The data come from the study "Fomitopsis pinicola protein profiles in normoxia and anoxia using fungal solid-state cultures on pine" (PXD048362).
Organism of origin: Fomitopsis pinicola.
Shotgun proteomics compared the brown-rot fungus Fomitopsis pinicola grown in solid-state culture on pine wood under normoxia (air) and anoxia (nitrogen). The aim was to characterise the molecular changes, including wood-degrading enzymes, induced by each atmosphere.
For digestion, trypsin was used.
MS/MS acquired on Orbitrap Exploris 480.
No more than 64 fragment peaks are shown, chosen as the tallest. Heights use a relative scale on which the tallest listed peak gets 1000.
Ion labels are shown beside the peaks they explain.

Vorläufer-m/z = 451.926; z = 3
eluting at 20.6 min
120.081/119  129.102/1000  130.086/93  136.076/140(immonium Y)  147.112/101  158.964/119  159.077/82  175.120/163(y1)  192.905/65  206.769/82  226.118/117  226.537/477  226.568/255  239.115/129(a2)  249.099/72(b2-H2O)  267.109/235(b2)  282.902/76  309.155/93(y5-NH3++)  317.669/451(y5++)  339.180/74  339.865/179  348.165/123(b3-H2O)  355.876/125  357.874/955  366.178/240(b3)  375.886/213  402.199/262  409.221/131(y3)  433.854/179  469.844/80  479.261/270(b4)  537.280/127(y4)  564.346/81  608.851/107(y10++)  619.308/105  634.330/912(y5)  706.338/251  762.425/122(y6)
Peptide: HEVLLKPQYAR
Confidence: firm, 99%
Modified residues: none
Protein match: Cytochrome b5 heme-binding domain-containing protein (FOMPIDRAFT_1059777, S8FIT0)